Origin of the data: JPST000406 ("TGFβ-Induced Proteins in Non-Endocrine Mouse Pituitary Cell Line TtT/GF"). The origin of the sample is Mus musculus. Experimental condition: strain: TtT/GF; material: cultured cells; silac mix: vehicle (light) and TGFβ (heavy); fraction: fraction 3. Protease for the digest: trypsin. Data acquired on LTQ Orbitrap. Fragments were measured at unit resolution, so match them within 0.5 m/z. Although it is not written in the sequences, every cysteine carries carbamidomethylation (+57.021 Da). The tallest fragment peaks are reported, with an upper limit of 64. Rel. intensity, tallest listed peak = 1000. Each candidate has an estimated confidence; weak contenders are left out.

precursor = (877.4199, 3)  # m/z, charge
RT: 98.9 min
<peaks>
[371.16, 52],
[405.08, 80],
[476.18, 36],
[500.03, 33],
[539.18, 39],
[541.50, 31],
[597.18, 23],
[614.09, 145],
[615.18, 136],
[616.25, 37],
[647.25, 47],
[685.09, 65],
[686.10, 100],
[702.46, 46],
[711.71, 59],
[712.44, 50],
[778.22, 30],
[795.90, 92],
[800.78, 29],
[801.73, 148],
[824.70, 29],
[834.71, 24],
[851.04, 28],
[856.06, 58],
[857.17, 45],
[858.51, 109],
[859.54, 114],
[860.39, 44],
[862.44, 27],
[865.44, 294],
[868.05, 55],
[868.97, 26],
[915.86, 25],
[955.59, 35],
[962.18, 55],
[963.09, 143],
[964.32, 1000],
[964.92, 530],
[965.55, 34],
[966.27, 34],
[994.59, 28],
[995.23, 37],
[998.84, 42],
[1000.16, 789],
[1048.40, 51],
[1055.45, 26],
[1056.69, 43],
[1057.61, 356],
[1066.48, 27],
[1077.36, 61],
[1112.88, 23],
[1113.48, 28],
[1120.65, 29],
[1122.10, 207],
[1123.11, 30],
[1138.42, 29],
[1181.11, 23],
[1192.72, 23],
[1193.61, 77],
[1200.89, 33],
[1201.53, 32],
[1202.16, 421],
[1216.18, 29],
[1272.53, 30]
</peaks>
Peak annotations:
y3+ 405.08
y5+ 647.25
y15++ 858.51
y17++ 964.32
y18++ 1000.16
y19++ 1057.61
y20++ 1122.10
y21++ 1202.16
y21-H2O+++ 795.90
b3-NH3+ 371.16
b5-H2O+ 614.09
b6-NH3+ 686.10
y14++ or y21+++ 801.73
Peptide call: QVCEDAPDNAVQLLGELMNQSHR(+6.02) (99%)
Modifications: a heavy SILAC label on R23 | Molecular formula: C101[13C]6H174N34O39S2 | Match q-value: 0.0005 | Protein match: N-acetylgalactosamine kinase (Galk2, Q68FH4) | Measured neutral mass: 2629.238 Da